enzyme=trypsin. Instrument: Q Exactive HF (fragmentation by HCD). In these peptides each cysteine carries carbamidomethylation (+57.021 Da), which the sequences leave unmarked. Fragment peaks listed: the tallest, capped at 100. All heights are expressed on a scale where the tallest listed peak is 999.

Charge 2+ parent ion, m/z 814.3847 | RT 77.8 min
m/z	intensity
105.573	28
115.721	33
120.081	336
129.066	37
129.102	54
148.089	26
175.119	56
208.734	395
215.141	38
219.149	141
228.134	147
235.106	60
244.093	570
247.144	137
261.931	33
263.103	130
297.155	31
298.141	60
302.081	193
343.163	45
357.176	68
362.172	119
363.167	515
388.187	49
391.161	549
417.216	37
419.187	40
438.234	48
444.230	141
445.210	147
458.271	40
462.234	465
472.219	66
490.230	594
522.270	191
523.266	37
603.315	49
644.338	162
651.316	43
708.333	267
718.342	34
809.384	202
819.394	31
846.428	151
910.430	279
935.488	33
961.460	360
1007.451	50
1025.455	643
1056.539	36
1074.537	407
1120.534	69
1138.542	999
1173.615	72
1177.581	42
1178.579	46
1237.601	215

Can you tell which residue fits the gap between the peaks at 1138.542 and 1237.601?
Subtraction gives 99.059, which matches the residue mass of valine (V) (99.068).

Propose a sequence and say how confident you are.
1) GADFVIDTTGESLM(+15.99)R | 99%

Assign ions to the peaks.
- imm(F), 120.081
- b2, 129.066
- y1, 175.119
- internal FV-CO, 219.149
- internal DF-CO, 235.106
- b3, 244.093
- internal FV, 247.144
- internal DF, 263.103
- internal DFV, 362.172
- a4, 363.167
- b4, 391.161
- y4-CH4SO, 458.271
- a5, 462.234
- b5-H2O, 472.219
- b5, 490.230
- y4, 522.270
- b6, 603.315
- y6-CH4SO, 644.338
- y5, 651.316
- y6, 708.333
- b7, 718.342
- y7, 809.384
- b8, 819.394
- y8-CH4SO, 846.428
- y8, 910.430
- y9-CH4SO, 961.460
- y9-H2O, 1007.451
- y9, 1025.455
- y10-CH4SO, 1074.537
- y10-H2O, 1120.534
- y10, 1138.542
- y11-CH4SO, 1173.615
- y11, 1237.601

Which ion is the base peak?
Ion y10 is the peak at m/z 1138.542: the last 10 residues (IDTTGESLMR), charge 1+.